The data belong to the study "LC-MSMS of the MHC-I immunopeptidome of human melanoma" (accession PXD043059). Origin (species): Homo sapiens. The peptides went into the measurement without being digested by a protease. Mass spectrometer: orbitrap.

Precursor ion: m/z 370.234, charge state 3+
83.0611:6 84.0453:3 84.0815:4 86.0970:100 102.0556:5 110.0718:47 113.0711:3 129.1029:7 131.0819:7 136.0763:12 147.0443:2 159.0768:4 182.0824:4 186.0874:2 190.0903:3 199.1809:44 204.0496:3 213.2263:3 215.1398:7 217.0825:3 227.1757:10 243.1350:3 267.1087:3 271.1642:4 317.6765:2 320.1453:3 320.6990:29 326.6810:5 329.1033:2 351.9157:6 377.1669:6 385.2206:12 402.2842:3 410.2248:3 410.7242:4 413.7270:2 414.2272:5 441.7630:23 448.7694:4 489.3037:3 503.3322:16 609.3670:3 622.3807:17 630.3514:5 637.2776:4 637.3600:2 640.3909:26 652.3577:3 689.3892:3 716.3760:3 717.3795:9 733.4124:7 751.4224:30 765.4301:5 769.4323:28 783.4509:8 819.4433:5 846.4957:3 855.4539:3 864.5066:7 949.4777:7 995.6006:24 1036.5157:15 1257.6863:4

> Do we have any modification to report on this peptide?
No, none.

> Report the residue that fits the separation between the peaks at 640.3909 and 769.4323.
gap=129.0414; residue=glutamate (E); residue mass=129.0426

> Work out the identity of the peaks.
84.0453: Imm-E-18, 84.0815: Imm-K-17, 86.0970: Imm-L/I, 102.0556: Imm-E, 110.0718: Imm-H, 199.1809: a(2), 215.1398: internal IE-28, 227.1757: b(2), 243.1350: internal IE, 267.1087: internal EH, 320.6990: y(5)(2+), 385.2206: y(6)(2+), 402.2842: y(3), 441.7630: y(7)(2+), 489.3037: y(8)-18(2+), 503.3322: y(4), 622.3807: y(5)-18, 640.3909: y(5), 751.4224: y(6)-18, 769.4323: y(6), 864.5066: y(7)-18, 995.6006: y(8)

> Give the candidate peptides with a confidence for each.
#1 LLIEHTRKV, secure

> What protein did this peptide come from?
Zinc finger protein 462 (ZNF462, Q96JM2), residues 122 to 130.

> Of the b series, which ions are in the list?
b2.

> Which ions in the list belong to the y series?
y3, y4, y5, y6, y7 and y8.